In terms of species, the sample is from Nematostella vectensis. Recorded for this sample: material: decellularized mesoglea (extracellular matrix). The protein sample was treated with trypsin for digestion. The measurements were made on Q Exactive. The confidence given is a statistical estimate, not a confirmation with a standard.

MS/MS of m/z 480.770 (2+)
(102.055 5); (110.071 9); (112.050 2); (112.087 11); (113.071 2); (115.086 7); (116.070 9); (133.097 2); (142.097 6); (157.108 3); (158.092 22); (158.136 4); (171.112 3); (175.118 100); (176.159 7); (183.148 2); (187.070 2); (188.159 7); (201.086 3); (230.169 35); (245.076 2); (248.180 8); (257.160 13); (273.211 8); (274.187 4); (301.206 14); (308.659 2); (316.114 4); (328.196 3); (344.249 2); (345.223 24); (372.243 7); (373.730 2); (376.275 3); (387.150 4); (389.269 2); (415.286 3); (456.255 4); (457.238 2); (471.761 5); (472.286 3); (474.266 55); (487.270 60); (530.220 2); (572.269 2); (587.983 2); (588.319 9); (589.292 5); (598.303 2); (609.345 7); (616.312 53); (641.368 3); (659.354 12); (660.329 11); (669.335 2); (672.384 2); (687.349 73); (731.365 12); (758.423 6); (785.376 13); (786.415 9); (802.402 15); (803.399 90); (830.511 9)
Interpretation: [+229.1629]-AADEAVR (very strong, 99%)
Molecular formula: C37[13C]4H70N11[15N]O14
Monoisotopic mass: 959.5239 Da
Intensity explained: 71%
Species: Nematostella vectensis
Order taken from the database: none
Marked peaks:
(102.055 5) = imm(E); (110.071 9) = unknown; (112.050 2) = unknown; (112.087 11) = imm(R-NH3); (113.071 2) = unknown; (115.086 7) = unknown; (116.070 9) = unknown; (133.097 2) = unknown; (142.097 6) = unknown; (157.108 3) = y1-H2O+; (158.092 22) = y1-NH3+; (158.136 4) = unknown; (171.112 3) = int(AV); (175.118 100) = y1+; (176.159 7) = unknown; (183.148 2) = unknown; (187.070 2) = int(AD); (188.159 7) = unknown; (201.086 3) = int(EA); (230.169 35) = cleaved tag; (245.076 2) = int(DE); (248.180 8) = unknown; (257.160 13) = y2-NH3+; (273.211 8) = a1+; (274.187 4) = y2+; (301.206 14) = b1+; (308.659 2) = unknown; (316.114 4) = int(ADE); (328.196 3) = y3-NH3+; (344.249 2) = a2+; (345.223 24) = y3+; (372.243 7) = b2+; (373.730 2) = unknown; (376.275 3) = unknown; (387.150 4) = int(ADEA); (389.269 2) = unknown; (415.286 3) = unknown; (456.255 4) = y4-H2O+; (457.238 2) = y4-NH3+; (471.761 5) = prec-H2O++; (472.286 3) = unknown; (474.266 55) = y4+; (487.270 60) = b3+; (530.220 2) = unknown; (572.269 2) = y5-NH3+; (587.983 2) = unknown; (588.319 9) = a4+; (589.292 5) = y5+; (598.303 2) = b4-H2O+; (609.345 7) = unknown; (616.312 53) = b4+; (641.368 3) = unknown; (659.354 12) = a5+; (660.329 11) = y6+; (669.335 2) = b5-H2O+; (672.384 2) = unknown; (687.349 73) = b5+; (731.365 12) = unknown; (758.423 6) = a6+; (785.376 13) = unknown; (786.415 9) = b6+; (802.402 15) = unknown; (803.399 90) = unknown; (830.511 9) = unknown